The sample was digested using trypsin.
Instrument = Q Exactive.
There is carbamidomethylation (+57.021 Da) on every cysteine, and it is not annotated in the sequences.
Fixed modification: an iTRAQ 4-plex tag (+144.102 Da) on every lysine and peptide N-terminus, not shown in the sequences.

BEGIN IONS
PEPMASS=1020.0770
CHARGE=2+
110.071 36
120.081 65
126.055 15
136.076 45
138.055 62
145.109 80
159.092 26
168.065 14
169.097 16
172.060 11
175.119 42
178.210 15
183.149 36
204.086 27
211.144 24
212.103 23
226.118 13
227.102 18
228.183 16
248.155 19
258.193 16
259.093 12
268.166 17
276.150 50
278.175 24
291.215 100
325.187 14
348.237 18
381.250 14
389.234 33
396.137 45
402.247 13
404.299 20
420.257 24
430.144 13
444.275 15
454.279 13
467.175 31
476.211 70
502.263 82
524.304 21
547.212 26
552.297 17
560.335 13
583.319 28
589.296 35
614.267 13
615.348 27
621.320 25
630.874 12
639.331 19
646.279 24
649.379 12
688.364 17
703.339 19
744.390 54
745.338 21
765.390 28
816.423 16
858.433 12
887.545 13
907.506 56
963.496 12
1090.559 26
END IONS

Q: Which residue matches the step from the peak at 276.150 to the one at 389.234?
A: The spacing of 113.084 matches leucine or isoleucine (L/I), whose residue mass is 113.084.

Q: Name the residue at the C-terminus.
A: Lysine, K.

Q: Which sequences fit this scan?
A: MIYSPIGLIPNIYEK (99%)

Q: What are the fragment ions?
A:
imm(Y) 136.076
whole tag 145.109
a1 248.155
internal PIG 268.166
b1 276.150
y1 291.215
internal IPN 325.187
internal PIGL 381.250
b2 389.234
y2-H2O 402.247
y2 420.257
a3 524.304
b3 552.297
y3 583.319
b4-H2O 621.320
b4 639.331
y6 907.506